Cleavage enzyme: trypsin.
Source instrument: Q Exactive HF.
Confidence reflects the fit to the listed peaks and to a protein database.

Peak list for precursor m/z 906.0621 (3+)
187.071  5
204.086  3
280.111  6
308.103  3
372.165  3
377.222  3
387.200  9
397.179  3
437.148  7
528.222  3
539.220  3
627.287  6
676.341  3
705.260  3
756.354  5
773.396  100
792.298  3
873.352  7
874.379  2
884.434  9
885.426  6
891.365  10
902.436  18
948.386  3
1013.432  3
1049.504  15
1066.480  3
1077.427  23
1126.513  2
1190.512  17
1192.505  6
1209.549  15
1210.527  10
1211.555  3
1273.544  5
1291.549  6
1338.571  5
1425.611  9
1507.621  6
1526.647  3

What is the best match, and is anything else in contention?
AYHEGM[Oxidation]SVGEITSEC[Carbamidomethyl]FEPGNQMVK
Match probability: 99%

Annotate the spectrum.
int. EG (187.071), int. C[Carbamidomethyl]F-CO (280.111), int. C[Carbamidomethyl]F (308.103), b3 (372.165), y3 (377.222), y7(2+) (387.200), int. PGNQ (397.179), int. EC[Carbamidomethyl]F (437.148), int. PGNQM (528.222), b10(2+) (539.220), int. PGNQMV (627.287), y6 (676.341), b6 (705.260), y7 (773.396), b7 (792.298), b8-H2O (873.352), y8-H2O (884.434), b8 (891.365), y8 (902.436), b9 (948.386), b10-CH4SO (1013.432), y9 (1049.504), b10 (1077.427), b11-CH4SO (1126.513), b11 (1190.512), y10-NH3 (1192.505), y10 (1209.549), b12-H2O (1273.544), b12 (1291.549), y11 (1338.571), y12 (1425.611), b14 (1507.621), y13 (1526.647)